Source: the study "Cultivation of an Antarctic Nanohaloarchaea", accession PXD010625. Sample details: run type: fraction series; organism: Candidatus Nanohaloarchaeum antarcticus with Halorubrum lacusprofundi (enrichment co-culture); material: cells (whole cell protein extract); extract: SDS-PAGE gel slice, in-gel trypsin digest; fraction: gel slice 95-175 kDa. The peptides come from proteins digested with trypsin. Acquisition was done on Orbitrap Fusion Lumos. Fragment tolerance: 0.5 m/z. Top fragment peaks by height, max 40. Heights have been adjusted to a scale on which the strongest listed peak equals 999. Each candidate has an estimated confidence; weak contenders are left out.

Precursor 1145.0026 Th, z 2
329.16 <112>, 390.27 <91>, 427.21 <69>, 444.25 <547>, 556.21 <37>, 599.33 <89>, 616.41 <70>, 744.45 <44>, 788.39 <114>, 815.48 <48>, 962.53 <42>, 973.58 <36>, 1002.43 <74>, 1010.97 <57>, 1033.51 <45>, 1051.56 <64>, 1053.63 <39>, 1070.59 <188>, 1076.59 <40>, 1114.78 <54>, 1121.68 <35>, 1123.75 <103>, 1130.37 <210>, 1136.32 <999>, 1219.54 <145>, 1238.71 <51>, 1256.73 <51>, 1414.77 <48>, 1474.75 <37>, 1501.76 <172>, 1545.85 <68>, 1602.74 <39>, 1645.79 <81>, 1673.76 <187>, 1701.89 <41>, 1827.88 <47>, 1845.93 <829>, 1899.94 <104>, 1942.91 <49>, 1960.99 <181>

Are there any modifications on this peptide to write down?
No, none to report.

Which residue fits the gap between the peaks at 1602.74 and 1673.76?
The spacing comes out at 71.02. That corresponds to alanine (A), residue mass 71.04.

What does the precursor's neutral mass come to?
2287.991 Da, which is the difference m/z − 1.00728 multiplied by 2.

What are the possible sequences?
RGDDGSAESSADAPSAAGAPESAGR (confidence 99%)

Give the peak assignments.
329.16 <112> [b3], 390.27 <91> [y4], 427.21 <69> [b4-17], 444.25 <547> [b4], 556.21 <37> [n/a], 599.33 <89> [y6-17], 616.41 <70> [y6], 744.45 <44> [y8], 788.39 <114> [b8], 815.48 <48> [y9], 962.53 <42> [b10], 973.58 <36> [y11], 1002.43 <74> [n/a], 1010.97 <57> [n/a], 1033.51 <45> [b11], 1051.56 <64> [n/a], 1053.63 <39> [y12-17], 1070.59 <188> [y12], 1076.59 <40> [n/a], 1114.78 <54> [n/a], 1121.68 <35> [n/a], 1123.75 <103> [y13-18], 1130.37 <210> [b12-18], 1136.32 <999> [p-18(2+)], 1219.54 <145> [b13], 1238.71 <51> [y14-18], 1256.73 <51> [y14], 1414.77 <48> [y16], 1474.75 <37> [b16], 1501.76 <172> [y17], 1545.85 <68> [b17], 1602.74 <39> [b18], 1645.79 <81> [a19], 1673.76 <187> [b19], 1701.89 <41> [y19], 1827.88 <47> [y21-18], 1845.93 <829> [y21], 1899.94 <104> [b21], 1942.91 <49> [y22-18], 1960.99 <181> [y22]